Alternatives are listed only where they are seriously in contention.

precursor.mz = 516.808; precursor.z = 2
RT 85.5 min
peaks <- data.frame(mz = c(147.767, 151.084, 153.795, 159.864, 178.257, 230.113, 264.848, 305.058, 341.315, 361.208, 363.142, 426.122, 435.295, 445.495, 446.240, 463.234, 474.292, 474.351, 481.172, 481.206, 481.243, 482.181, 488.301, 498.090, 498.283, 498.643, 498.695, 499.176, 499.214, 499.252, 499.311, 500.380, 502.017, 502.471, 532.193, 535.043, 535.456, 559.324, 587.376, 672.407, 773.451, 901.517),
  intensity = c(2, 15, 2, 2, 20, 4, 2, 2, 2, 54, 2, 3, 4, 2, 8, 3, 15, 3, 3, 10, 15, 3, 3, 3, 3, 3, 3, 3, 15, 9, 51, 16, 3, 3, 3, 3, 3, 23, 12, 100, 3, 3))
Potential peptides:
1) AQFVLLTQI (99%)
Molecular formula: C49H81N11O13
Calculated monoisotopic mass: 1031.6015 Da
Backbone bonds with an ion: 5 of 8
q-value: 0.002
From protein: Protein C-mannosyl-transferase DPY19L1 (DPY19L1, Q2PZI1)
Position in protein: 258-266
Measured neutral mass: 1031.601 Da
Order not fixed by the main ion series: A1-V4
Peaks accounted for: 230.113 -> int TQ, 361.208 -> y3, 446.240 -> b4, 474.292 -> y4, 559.324 -> b5, 587.376 -> y5, 672.407 -> b6, 773.451 -> b7, 901.517 -> b8

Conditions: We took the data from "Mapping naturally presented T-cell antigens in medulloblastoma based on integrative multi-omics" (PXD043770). This sample is of Homo sapiens origin. Experimental condition: material: brain tumor tissue; clinical group: medulloblastoma; extract: HLA class I immunoprecipitation (W6/32). Protease: none. How were the spectra acquired? On Orbitrap Fusion Lumos, using CID.